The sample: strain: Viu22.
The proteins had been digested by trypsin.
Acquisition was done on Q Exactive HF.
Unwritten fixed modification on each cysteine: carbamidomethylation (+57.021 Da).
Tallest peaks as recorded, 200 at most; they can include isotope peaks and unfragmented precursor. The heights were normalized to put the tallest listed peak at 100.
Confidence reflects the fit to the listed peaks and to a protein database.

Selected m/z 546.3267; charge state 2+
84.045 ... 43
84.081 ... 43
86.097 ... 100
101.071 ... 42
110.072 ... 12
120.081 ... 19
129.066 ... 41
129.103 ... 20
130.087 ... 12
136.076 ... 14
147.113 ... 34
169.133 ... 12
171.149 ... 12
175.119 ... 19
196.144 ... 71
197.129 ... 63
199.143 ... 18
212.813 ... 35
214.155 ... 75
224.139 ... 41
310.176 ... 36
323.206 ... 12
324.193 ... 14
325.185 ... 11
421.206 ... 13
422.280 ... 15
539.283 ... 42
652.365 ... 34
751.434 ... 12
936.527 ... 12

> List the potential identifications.
- QIVVLTQYK (90%)
- QLVVLTQYK (10%)
Leucine and isoleucine cannot be told apart here.

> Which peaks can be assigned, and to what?
84.045,Q-NH3 immonium
84.081,K-NH3 immonium
86.097,L/I immonium
101.071,a1
129.103,y1-H2O
130.087,y1-NH3
136.076,Y immonium
147.113,y1
171.149,int. VV-CO
199.143,int. VV
214.155,a2
224.139,b2-H2O
310.176,y2
323.206,b3-H2O
324.193,b3-NH3
421.206,y3-NH3
422.280,b4-H2O
539.283,y4
652.365,y5
751.434,y6

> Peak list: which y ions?
y1, y2, y4, y5 and y6.

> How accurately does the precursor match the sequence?
The deviation from the calculated m/z of 546.3266 is +0.2 ppm.